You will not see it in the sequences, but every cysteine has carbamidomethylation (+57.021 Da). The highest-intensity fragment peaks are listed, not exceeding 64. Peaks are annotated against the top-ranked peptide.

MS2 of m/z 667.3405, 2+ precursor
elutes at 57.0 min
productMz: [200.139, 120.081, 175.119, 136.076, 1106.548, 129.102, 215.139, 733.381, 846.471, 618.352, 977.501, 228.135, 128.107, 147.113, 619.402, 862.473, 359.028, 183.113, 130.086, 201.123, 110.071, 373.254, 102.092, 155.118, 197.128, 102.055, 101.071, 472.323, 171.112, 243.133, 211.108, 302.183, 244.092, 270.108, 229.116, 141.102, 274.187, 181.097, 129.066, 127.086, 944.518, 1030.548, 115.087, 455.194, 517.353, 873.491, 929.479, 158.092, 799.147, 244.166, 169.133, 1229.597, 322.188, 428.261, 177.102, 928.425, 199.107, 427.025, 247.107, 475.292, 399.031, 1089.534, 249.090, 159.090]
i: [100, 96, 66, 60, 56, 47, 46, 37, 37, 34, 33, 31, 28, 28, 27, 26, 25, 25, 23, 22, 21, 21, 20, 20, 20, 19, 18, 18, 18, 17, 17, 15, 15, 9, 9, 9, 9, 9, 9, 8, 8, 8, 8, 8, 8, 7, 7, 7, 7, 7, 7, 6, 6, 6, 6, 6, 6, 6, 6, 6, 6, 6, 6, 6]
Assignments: 200.139 = a2, 120.081 = immonium F, 175.119 = y1, 1106.548 = y9, 977.501 = y8, 228.135 = b2, 619.402 = y5, 862.473 = y7, 373.254 = y3, 102.055 = immonium E, 472.323 = y4, 211.108 = b2-NH3, 274.187 = y2, 158.092 = y1-NH3, 1089.534 = y9-NH3
Sequence: NLEDNEFVVVR (99%)
Mods: none; Elemental formula: C58H92N16O20; Backbone bonds with an ion: 8 of 10; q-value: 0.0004; Neutral mass: 1332.666 Da

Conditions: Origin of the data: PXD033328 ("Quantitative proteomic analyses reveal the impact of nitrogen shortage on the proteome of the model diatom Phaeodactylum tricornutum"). The sample analysed here came from Phaeodactylum tricornutum. Proteolysis: trypsin. The fragmentation method was HCD, and the measurements were made on Q Exactive HF.